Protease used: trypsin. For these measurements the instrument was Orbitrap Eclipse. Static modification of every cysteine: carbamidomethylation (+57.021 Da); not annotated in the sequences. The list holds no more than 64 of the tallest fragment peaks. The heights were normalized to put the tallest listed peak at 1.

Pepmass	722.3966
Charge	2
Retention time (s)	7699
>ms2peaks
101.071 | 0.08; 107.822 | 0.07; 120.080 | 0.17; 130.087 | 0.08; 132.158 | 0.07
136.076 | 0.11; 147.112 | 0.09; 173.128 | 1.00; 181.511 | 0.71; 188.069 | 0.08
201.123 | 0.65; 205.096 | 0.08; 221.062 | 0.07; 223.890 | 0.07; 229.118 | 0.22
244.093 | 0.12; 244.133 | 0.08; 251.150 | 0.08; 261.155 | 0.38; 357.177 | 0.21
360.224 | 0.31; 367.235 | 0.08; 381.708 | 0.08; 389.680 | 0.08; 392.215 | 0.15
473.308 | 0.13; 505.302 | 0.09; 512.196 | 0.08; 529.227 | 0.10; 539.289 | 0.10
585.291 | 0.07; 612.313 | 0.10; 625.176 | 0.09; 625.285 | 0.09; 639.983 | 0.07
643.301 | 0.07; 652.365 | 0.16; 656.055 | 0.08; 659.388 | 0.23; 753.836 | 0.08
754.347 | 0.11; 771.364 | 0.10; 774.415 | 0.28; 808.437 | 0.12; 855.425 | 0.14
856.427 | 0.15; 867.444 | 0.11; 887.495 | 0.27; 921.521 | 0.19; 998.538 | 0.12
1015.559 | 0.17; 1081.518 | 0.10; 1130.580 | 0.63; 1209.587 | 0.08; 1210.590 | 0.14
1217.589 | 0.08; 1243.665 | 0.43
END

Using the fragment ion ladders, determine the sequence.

In neutral form, the 2+ precursor at m/z 722.3966 has a mass of 1442.779 Da.

y ladder from the C-terminus, baseline water + proton = 19.018:
y1 147.112: +128.094 = K
y2 261.155: +114.043 = N
y3 360.224: +99.069 = V
y4 473.308: +113.084 = L/I
y5 659.388: +186.080 = W
y6 774.415: +115.027 = D
y7 887.495: +113.080 = L/I
y8 1015.559: +128.064 = Q
y9 1130.580: +115.021 = D
y10 1243.665: +113.085 = L/I
Remaining mass between the last y ion and MH+: 200.12 = a gap, perhaps L/I + S, or T + V

Partial sequence: [200.12]LDQLDWLVNK. Any L could be I.

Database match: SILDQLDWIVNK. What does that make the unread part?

SI weighs 200.116, for the gap of 200.12.
Calculated mass 1442.777 Da; observed 1442.779 Da.

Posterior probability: 0.99
Marked peaks:
| m/z | ion |
|---|---|
| 173.128 | a2 |
| 201.123 | b2 |
| 1130.580 | y9 |
| 1243.665 | y10 |
| 261.155 | y2 |
| 360.224 | y3 |
| 774.415 | y6 |
| 887.495 | y7 |
| 659.388 | y5 |
| 229.118 | internal-LD |
| 357.177 | internal-LDQ |
| 1015.559 | y8 |
| 652.365 | b6-18 |
| 473.308 | y4 |
| 244.093 | internal-DQ |
| 998.538 | y8-17 |
| 539.289 | b5-18 |
| 147.112 | y1 |
| 244.133 | y2-17 |
| 101.071 | Q immonium |
| 130.087 | y1-17 |